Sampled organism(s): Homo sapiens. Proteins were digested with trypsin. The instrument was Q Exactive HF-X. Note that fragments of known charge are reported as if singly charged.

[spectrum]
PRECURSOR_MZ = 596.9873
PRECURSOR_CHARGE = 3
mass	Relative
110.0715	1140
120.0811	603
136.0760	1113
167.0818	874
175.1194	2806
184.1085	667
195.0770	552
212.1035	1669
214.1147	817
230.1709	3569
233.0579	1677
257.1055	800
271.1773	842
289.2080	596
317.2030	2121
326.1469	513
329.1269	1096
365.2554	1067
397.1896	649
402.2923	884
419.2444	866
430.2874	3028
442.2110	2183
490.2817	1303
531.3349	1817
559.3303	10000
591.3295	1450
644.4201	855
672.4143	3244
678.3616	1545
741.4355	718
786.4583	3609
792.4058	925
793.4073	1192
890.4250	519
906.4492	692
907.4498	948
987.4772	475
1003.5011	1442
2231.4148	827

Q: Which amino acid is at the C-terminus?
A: Arginine, i.e. R.

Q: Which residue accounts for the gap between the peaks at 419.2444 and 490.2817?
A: A gap of 71.0373 fits alanine (A), residue mass 71.0371.

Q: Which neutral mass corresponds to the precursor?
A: 1787.940 Da, which is the difference m/z − 1.00728 multiplied by 3.

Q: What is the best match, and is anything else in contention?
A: (tmt)-SLELNPNNSTAMLR
Confidence: confident
Close rivals: none

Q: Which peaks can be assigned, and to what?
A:
| m/z | ion |
|---|---|
| 175.1194 | y1 |
| 419.2444 | y3 |
| 490.2817 | y4 |
| 591.3295 | y5 |
| 678.3616 | y6 |
| 792.4058 | y7 |
| 906.4492 | y8 |
| 1003.5011 | y9 |
| 317.2030 | b1 |
| 430.2874 | b2 |
| 559.3303 | b3 |
| 672.4143 | b4 |
| 786.4583 | b5 |
| 271.1773 | y2-17 |
| 289.2080 | a1 |
| 402.2923 | a2 |
| 531.3349 | a3 |
| 644.4201 | a4 |
| 184.1085 | int(NP-28) |
| 212.1035 | int(NP) |
| 326.1469 | int(NPN) |
| 230.1709 | cleaved tag |

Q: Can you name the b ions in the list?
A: b1, b2, b3, b4 and b5.

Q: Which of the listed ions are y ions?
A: y1, y3, y4, y5, y6, y7, y8 and y9.